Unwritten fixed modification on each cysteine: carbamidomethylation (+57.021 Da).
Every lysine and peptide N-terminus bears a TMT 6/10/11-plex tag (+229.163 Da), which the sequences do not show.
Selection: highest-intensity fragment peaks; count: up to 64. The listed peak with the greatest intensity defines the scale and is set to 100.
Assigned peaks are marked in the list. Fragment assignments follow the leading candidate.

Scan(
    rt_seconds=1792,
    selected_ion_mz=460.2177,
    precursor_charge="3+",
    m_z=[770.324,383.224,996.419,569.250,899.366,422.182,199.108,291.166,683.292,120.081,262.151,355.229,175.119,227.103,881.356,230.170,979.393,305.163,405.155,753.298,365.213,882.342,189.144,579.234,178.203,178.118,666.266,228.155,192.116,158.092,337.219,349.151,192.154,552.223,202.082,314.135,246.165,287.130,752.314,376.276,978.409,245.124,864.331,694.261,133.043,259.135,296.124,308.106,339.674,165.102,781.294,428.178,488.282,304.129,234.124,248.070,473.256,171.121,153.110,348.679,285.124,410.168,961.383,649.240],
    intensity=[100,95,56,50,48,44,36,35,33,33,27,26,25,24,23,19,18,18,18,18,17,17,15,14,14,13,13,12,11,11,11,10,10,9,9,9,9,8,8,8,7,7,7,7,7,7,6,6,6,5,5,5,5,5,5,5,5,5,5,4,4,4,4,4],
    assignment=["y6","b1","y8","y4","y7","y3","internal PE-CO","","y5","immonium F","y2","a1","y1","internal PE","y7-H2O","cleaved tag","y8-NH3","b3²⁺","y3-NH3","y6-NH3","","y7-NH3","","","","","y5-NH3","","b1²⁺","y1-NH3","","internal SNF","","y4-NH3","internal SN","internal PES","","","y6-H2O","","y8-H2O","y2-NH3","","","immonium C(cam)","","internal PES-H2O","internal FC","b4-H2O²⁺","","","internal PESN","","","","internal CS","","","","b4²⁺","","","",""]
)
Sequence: H(ox)PESNFCSR, 0.90
Modified residues: oxidation on H1
Molecular formula: C54[13C]4H88N17[15N]O19S
Error: +1.0 ppm
Intensity explained: 78%
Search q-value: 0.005
Protein: Alcohol dehydrogenase 1 (Adh1, P00329)
Protein's organism: Mus musculus
Measured neutral mass: 1377.631 Da
Order not fixed by the main ion series: none

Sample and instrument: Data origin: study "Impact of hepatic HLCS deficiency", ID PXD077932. Species sampled: Mus musculus. Experimental condition: run type: fraction series; material: liver; genotype: Hlcs floxed; time: 24 h fasted; tmt mix: eGFP-injected control and iCre-injected Hlcs liver knockout; fraction: 22. Proteolysis was carried out with trypsin. Fragmentation by HCD; spectra measured on Orbitrap Fusion Lumos.